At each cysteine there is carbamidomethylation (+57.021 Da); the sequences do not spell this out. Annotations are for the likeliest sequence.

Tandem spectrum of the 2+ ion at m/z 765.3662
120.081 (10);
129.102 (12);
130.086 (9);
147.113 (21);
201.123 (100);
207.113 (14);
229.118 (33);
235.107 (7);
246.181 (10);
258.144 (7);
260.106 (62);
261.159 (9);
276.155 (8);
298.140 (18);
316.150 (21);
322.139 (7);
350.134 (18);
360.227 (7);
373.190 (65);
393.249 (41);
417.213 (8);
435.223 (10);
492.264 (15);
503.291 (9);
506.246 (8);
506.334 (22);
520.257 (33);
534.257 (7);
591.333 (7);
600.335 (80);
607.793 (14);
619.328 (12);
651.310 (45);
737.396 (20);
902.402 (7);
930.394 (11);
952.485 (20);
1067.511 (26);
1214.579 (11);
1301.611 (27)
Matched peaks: y1 +K 147.113; y2 +E 276.155; y6 600.335; y7 +H 737.396; y9 +SQ 952.485; y10 +D 1067.511; y10++ 534.257; y11 +F 1214.579; y11++ 607.793; y12 +S 1301.611; y12++ 651.310; b2 +DI 229.118; b3 +S 316.150; b8 930.394; y1-H2O 129.102; y1-NH3 130.086; y2-H2O 258.144; b3-H2O 298.140; a2 201.123; a8 902.402; internal-SF-CO 207.113; internal-SF 235.107; internal-SFD 350.134; Imm-F 120.081
Peptide: DISFDSQHPGGLEK
Estimated probability: 99%
Modified residues: none | Formula: C66H100N18O24 | Matched intensity: 63% | Bond coverage: 8 of 13 | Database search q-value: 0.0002 | Neutral mass: 1528.718 Da | Residues whose order the peaks leave open: D1-I2, S6-Q7, P9-L12

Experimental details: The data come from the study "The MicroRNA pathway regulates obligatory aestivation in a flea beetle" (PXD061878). Sample organism: Psylliodes chrysocephalus. The sample: material: whole body, adult females (pool of 4). Digestion protease: trypsin. Mass spectrometer Q Exactive, fragmentation HCD.